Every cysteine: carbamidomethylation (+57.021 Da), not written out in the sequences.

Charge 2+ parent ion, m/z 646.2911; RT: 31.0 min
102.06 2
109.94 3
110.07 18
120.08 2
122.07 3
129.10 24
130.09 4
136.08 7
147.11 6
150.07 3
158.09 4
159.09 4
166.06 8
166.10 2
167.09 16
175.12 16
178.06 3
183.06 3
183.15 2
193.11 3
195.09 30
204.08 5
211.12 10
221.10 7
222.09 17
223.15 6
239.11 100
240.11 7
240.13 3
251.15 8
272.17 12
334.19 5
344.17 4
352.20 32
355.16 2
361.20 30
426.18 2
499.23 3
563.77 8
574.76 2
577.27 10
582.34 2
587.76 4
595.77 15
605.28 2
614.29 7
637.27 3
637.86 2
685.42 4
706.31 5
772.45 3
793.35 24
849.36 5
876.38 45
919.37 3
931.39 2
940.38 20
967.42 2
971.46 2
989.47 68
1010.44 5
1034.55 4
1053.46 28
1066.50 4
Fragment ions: 175.12: y1; 361.20: y2; 577.27: y4; 706.31: y5; 793.35: y6; 940.38: y7; 1053.46: y8; 595.77: y9++; 239.11: b2; 352.20: b3; 499.23: b4; 931.39: b8; 158.09: y1-NH3; 344.17: y2-NH3; 876.38: y7-CH4SO; 989.47: y8-CH4SO; 563.77: y9-CH4SO++; 221.10: b2-H2O; 334.19: b3-H2O; 211.12: a2; 614.29: precursor-CH4SO++; 223.15: internal-HL-CO; 251.15: internal-HL; 102.06: imm E; 110.07: imm H; 159.09: imm W
Leading candidate: THLM[Oxidation]SESEWR (near certain)
Mods: oxidation on M4; Theoretical neutral mass: 1290.5663 Da; Precursor error: +1.1 ppm; Intensity explained: 69%; Bonds covered: 8 of 9; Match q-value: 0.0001; Source protein: Cyclin-dependent kinases regulatory subunit 1 (CKS1B, P61024); Protein positions: 35-44; Species: Homo sapiens; Precursor neutral mass: 1290.568 Da; Residues whose order the peaks leave open: S7-E8

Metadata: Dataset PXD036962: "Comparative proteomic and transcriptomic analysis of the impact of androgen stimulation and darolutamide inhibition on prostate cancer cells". This one is from Homo sapiens. The sample: strain: VCaP; material: prostate cancer cell line. The peptides come from proteins digested with trypsin. Precursors were fragmented using HCD; instrument: Q Exactive Plus.